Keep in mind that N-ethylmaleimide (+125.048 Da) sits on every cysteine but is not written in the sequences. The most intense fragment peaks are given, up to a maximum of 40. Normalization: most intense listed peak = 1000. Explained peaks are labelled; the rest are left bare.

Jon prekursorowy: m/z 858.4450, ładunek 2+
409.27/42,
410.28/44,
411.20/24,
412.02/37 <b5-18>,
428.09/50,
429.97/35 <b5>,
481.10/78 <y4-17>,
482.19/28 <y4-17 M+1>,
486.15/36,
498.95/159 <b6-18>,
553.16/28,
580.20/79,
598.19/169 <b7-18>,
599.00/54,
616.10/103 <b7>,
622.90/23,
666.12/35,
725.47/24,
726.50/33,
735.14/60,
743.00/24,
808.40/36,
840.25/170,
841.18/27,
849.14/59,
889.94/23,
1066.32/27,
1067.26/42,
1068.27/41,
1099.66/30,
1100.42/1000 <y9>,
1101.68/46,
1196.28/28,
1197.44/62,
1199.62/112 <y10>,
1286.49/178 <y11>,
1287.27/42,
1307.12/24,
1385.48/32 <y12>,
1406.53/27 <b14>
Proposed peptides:
#1 TTGAVSVPIYQTSTYK (high, 99%)
Modifications: none
Calculated monoisotopic mass: 1714.8778 Da
Bond coverage: 5 of 15
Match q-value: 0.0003
Neutral mass: 1714.875 Da

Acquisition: The peptides come from proteins digested with trypsin. Acquisition details: instrument Orbitrap Fusion Lumos, fragmentation CID. Fragments were measured at unit resolution, so match them within 0.5 m/z.